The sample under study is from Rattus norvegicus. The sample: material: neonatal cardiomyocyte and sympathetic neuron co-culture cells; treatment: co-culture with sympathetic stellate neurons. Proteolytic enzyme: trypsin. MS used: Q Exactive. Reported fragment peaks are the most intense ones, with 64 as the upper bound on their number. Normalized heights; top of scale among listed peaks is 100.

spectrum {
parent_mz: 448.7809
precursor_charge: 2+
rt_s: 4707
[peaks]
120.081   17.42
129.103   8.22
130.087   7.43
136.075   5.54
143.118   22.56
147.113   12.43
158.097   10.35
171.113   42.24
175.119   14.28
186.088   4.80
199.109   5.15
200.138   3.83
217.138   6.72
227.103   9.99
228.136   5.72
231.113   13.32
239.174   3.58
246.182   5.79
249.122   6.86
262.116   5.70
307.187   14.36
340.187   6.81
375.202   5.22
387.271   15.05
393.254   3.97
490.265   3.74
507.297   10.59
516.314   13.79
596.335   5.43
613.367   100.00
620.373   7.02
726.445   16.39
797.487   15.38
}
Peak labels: {"143.118": "a2", "171.113": "b2", "175.119": "y1", "199.109": "internal PE-CO", "227.103": "internal PE", "307.187": "y5++", "340.187": "internal LPE", "387.271": "y3", "516.314": "y4", "596.335": "y5-NH3", "613.367": "y5", "726.445": "y6", "797.487": "y7"}
Likeliest peptide: VALPELVR
P(correct): 99%
PTMs: none; Chemical formula: C41H73N11O11; Calculated mass: 895.5491 Da; Precursor mass error: -2.1 ppm; Share of listed intensity explained: 65%; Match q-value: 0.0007; From protein: Ubiquitin carboxyl-terminal hydrolase (Usp5, A6ILL7); Residues: 517-524; Neutral mass: 895.547 Da